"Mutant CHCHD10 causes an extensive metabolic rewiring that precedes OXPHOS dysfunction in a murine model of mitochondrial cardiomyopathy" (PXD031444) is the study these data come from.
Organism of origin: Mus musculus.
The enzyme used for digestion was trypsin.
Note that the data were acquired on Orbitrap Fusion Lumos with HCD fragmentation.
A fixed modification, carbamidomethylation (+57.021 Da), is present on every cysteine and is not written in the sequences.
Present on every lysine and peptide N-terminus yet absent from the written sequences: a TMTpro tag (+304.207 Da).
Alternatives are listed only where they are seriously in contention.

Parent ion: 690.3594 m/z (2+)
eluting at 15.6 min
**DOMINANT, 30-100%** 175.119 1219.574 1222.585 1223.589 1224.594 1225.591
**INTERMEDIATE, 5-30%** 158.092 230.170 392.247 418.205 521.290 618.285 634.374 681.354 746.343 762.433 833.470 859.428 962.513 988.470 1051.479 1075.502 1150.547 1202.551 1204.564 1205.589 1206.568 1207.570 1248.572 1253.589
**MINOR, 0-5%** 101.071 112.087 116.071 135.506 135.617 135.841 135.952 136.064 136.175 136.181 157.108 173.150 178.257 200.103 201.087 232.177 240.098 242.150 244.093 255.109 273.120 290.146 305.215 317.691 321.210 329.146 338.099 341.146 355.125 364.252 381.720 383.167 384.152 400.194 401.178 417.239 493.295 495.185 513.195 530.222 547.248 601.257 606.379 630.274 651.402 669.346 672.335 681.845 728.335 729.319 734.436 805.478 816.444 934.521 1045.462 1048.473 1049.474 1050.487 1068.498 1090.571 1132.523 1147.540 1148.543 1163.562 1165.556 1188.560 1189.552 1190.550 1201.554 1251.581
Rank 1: SEIQAEQDR
Match probability: 0.99
PTMs: only the fixed ones | Molecular formula: C50[13C]7H95N15[15N]2O22 | Precursor mass error: +2.1 ppm | Explained intensity: 36% | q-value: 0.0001 | Protein match: MICOS complex subunit Mic60 (Immt, Q8CAQ8) | Organism: Mus musculus | Neutral mass: 1378.704 Da | Order not fixed by the main ion series: none
Fragment assignments: Imm-Q at 101.071, Imm-R-17 at 112.087, y1-18 at 157.108, y1-17 at 158.092, y1 at 175.119, y2-17 at 273.120, y2 at 290.146, intact tag at 305.215, int(QAE) at 329.146, a1 at 364.252, b1 at 392.247, y3-18 at 400.194, y3-17 at 401.178, y3 at 418.205, a2 at 493.295, b2 at 521.290, y4-17 at 530.222, y4 at 547.248, y5-17 at 601.257, a3 at 606.379, y5 at 618.285, b3 at 634.374, parent-18(2+) at 681.354, parent-17(2+) at 681.845, y6-18 at 728.335, y6-17 at 729.319, a4 at 734.436, y6 at 746.343, b4 at 762.433, a5 at 805.478, b5-17 at 816.444, b5 at 833.470, y7 at 859.428, a6 at 934.521, b6 at 962.513, y8 at 988.470, b7 at 1090.571, b8 at 1205.589